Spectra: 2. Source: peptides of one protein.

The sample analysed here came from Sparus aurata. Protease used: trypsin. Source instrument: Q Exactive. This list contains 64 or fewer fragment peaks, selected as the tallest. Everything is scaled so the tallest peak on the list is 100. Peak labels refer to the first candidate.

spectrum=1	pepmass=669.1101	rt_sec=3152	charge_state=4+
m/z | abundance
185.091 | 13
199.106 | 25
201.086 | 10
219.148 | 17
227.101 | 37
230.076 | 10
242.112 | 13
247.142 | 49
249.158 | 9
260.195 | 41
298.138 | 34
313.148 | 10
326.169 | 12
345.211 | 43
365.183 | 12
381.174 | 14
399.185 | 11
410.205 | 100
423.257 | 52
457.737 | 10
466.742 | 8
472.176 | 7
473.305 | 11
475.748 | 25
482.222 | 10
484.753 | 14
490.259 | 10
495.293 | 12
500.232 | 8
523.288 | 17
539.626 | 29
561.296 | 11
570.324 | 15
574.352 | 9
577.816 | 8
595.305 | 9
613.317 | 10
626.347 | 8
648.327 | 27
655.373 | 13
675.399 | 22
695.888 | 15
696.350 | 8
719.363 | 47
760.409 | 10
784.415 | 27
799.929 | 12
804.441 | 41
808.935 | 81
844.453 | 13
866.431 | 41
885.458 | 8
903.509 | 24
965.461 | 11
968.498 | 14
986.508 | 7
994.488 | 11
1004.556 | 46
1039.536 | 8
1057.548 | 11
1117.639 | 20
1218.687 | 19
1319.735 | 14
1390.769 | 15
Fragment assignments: 345.21 -> y3 +PTK, 473.31 -> y4 +K, 574.35 -> y5 +T, 675.40 -> y6 +T, 804.44 -> y7 +E, 903.51 -> y8 +V, 1004.56 -> y9 +T, 1117.64 -> y10 +L, 1218.69 -> y11 +T, 1319.74 -> y12 +T, 1390.77 -> y13 +A, 695.89 -> y13++, 760.41 -> y14++ +E, 808.94 -> y15++ +P, 539.63 -> y15+++, 844.45 -> y16++ +A, 655.37 -> b7, 784.42 -> b8 +E, 885.46 -> b9 +T, 986.51 -> b10 +T, 1057.55 -> b11 +A, 799.93 -> y15-H2O++, 242.11 -> b3-H2O, 313.15 -> b4-H2O, 968.50 -> b10-H2O, 484.75 -> b10-H2O++, 1039.54 -> b11-H2O, 719.36 -> b15-H2O++, 199.11 -> int(PT), 201.09 -> int(EA), 227.10 -> int(PE), 298.14 -> int(APE), 326.17 -> int(PVE), 399.19 -> int(TAPE), 500.23 -> int(PEATT), 613.32 -> int(PEATTL)
ID: GTTAKPVETTAPEATTLTVETTKPTK [0.99]

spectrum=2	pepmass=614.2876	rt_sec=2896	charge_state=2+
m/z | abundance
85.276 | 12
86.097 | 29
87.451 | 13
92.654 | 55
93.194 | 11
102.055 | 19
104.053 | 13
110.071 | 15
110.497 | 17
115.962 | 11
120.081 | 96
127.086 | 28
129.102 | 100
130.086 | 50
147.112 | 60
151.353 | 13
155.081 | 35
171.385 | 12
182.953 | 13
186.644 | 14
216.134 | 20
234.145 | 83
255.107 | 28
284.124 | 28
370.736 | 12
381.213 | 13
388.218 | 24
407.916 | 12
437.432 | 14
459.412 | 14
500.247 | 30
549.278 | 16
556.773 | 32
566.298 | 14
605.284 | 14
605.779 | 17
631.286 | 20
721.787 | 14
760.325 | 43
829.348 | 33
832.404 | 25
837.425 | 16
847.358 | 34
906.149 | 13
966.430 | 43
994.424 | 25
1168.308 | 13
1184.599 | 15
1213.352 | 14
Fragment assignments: 147.11 -> y1 +K, 234.15 -> y2 +S, 381.21 -> y3 +F, 556.77 -> y9++, 500.25 -> b4, 631.29 -> b5 +M, 760.33 -> b6 +E, 847.36 -> b7 +S, 994.42 -> b8 +F, 129.10 -> y1-H2O, 130.09 -> y1-NH3, 216.13 -> y2-H2O, 255.11 -> b2-NH3, 829.35 -> b7-H2O, 966.43 -> a8, 605.28 -> precursor-H2O++, 605.78 -> precursor-NH3++, 86.10 -> immonium L/I, 102.06 -> immonium E, 104.05 -> immonium M, 120.08 -> immonium F
ID: DRLDMESFSK [0.99]

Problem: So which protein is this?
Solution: VWFD domain-containing protein (A0A671UB16).

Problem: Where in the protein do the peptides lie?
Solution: DRLDMESFSK (180-189), GTTAKPVETTAPEATTLTVETTKPTK (1255-1280).

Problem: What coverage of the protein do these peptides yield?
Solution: Coverage by residue: 36 of 1468 (2%).